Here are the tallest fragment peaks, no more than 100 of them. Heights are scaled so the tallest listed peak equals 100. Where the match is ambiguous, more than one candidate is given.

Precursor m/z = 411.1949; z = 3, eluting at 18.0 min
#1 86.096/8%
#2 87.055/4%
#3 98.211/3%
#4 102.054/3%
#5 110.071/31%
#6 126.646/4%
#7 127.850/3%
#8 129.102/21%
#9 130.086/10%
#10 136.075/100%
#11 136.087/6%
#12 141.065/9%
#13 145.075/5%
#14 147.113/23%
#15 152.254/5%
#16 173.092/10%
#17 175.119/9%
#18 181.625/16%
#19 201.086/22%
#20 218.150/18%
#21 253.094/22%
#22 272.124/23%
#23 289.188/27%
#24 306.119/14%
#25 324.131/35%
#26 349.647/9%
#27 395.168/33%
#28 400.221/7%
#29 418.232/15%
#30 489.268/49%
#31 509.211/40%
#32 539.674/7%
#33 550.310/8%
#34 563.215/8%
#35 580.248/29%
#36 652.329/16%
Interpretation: HDAANAYAEAAK, very strong
Precursor mass error: -0.0 ppm
Explained intensity: 85%
Backbone bonds with an ion: 10 of 11
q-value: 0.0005
Measured neutral mass: 1230.563 Da
Residues the ladder does not order: H1-D2
Fragment ions:
* 87.055 = imm. N
* 102.054 = imm. E
* 110.071 = imm. H
* 129.102 = y1-18
* 130.086 = y1-17
* 136.075 = imm. Y
* 147.113 = y1
* 173.092 = int. AE-28
* 201.086 = int. AE
* 218.150 = y2
* 253.094 = b2
* 272.124 = int. AEA
* 289.188 = y3
* 306.119 = b3-18
* 324.131 = b3
* 395.168 = b4
* 400.221 = y4-18
* 418.232 = y4
* 489.268 = y5
* 509.211 = b5
* 580.248 = b6
* 652.329 = y6

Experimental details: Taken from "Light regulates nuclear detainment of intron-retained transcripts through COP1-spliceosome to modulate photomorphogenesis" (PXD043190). This sample is of Arabidopsis thaliana origin. Recorded for this sample: genotype: DCS3 overexpression (HA tag); treatment: immunoprecipitation bait DCS3 (HA tag). Enzyme used for proteolysis: trypsin. Instrument used: Orbitrap Fusion. Fragmentation used: HCD.